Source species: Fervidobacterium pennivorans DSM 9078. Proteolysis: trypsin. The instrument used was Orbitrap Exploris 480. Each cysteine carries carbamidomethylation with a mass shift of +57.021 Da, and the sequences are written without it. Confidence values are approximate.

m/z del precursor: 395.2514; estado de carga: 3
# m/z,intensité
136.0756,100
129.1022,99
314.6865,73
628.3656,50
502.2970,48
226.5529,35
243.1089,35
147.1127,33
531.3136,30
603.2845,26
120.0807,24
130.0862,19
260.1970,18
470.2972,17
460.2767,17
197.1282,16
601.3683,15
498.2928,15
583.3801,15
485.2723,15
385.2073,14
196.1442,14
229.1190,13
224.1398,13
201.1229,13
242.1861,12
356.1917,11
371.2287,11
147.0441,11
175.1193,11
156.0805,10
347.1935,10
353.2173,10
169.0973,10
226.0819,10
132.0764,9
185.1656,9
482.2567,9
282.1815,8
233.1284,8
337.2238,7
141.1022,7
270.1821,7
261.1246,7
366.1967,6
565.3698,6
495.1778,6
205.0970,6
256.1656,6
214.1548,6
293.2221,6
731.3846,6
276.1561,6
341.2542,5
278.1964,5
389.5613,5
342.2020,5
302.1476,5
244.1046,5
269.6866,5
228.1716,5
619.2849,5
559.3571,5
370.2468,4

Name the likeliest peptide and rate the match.
LKVELVNQIK [0.99]

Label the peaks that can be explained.
y1-H2O+ = 129.10, y4+ = 502.30, y1+ = 147.11, y1-NH3+ = 130.09, y2+ = 260.20, b4+ = 470.30, y5+ = 601.37, b5+ = 583.38, y4-NH3+ = 485.27, b2+ = 242.19, int NQI = 356.19, y3-NH3+ = 371.23, b5-H2O+ = 565.37, b3+ = 341.25, int VEL = 342.20, y3-H2O+ = 370.25